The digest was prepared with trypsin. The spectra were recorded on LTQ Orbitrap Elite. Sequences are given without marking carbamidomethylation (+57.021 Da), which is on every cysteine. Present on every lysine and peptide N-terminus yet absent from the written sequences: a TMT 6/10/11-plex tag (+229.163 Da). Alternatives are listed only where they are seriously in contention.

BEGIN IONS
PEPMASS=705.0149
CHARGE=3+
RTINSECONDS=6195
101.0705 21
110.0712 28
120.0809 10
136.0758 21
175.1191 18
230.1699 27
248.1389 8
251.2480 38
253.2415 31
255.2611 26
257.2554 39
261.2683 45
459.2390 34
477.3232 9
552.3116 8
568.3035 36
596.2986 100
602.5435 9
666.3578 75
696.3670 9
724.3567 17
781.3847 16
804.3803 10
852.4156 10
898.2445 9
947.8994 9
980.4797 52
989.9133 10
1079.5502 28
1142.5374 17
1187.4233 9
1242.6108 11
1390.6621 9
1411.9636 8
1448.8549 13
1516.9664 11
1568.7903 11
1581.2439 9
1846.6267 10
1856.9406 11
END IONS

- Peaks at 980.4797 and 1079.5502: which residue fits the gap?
  They sit 99.0705 apart, and that matches valine (V) (residue mass 99.0684).

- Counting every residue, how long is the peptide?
  17 residues long.

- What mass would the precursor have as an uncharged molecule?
  Neutral mass: 2112.023 Da; formula: (m/z − 1.00728) × 3.

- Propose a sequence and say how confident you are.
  {"GDGHQFYVGAAN[Deamidated]SQIYR": "confident"}

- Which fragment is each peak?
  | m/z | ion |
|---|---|
| 596.30 | b_4 |
| 666.36 | y_5 |
| 980.48 | y_9 |
| 568.30 | a_4 |
| 459.24 | b_3 |
| 110.07 | imm. H |
| 1079.55 | y_10 |
| 230.17 | whole tag |
| 101.07 | imm. Q |
| 136.08 | imm. Y |
| 175.12 | y_1 |
| 724.36 | b_5 |
| 781.38 | y_6 |
| 1242.61 | y_11 |
| 120.08 | imm. F |
| 852.42 | y_7 |
| 696.37 | a_5 |

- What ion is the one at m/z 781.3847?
  The m/z 781.3847 peak is y_6, meaning the last 6 residues (NSQIYR), charge 1+.

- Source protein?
  Cilia- and flagella-associated protein 52 (MGAL_10B001366, A0A8B6F1U6), residues 315 to 331 (not unique: other genes encoding it, 1).

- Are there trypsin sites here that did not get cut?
  The peptide contains none.

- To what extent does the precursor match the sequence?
  The expected m/z is 705.0149, making the error +0.1 ppm.